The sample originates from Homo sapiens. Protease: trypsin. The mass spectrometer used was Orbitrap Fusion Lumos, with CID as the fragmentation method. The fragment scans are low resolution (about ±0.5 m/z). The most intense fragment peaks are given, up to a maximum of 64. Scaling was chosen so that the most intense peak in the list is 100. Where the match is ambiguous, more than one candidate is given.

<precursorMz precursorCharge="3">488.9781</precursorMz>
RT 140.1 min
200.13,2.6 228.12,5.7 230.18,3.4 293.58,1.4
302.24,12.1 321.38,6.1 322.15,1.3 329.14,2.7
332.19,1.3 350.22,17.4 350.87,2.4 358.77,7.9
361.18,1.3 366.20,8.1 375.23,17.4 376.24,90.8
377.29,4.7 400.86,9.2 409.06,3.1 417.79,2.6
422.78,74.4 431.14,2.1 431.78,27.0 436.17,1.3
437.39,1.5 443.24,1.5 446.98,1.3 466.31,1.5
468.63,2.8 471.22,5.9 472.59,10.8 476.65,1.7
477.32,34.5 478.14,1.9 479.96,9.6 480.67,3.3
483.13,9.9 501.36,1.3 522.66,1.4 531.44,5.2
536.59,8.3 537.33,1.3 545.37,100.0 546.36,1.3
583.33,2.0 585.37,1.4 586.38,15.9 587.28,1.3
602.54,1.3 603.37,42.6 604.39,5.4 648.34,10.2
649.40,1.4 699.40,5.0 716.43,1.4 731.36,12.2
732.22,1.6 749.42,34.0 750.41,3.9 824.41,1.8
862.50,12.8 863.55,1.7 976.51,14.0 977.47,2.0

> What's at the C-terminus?
Lysine [K].

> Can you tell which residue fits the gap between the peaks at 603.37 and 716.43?
Peak-to-peak difference 113.06; matches leucine or isoleucine (L/I), residue mass 113.08.

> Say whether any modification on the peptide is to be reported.
Yes, the following: a TMT 6/10/11-plex tag on the N-terminus and a TMT 6/10/11-plex tag on K9.

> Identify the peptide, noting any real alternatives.
[TMT6plex]-VATFTINIK[TMT6plex]
Posterior probability: 0.99
Not ruled out: none

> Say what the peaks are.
[(302.24, "y3(2+)"), (329.14, "b1"), (350.22, "y4-NH3(2+) or y4-H2O(2+)"), (358.77, "y4(2+)"), (366.20, "b5-H2O(2+)"), (375.23, "b5(2+)"), (376.24, "y1"), (377.29, "y1 iso1"), (422.78, "b6-H2O(2+)"), (431.78, "b6(2+)"), (471.22, "y2-H2O"), (479.96, "b7-H2O(2+)"), (536.59, "b8-H2O(2+)"), (545.37, "b8(2+)"), (586.38, "y3-NH3"), (587.28, "y3-NH3 iso1"), (603.37, "y3"), (604.39, "y3 iso1"), (648.34, "b4"), (649.40, "b4 iso1"), (699.40, "y4-NH3"), (716.43, "y4"), (731.36, "b5-H2O"), (732.22, "b5-H2O iso1"), (749.42, "b5"), (750.41, "b5 iso1"), (862.50, "b6"), (863.55, "b6 iso1"), (976.51, "b7"), (977.47, "b7 iso1")]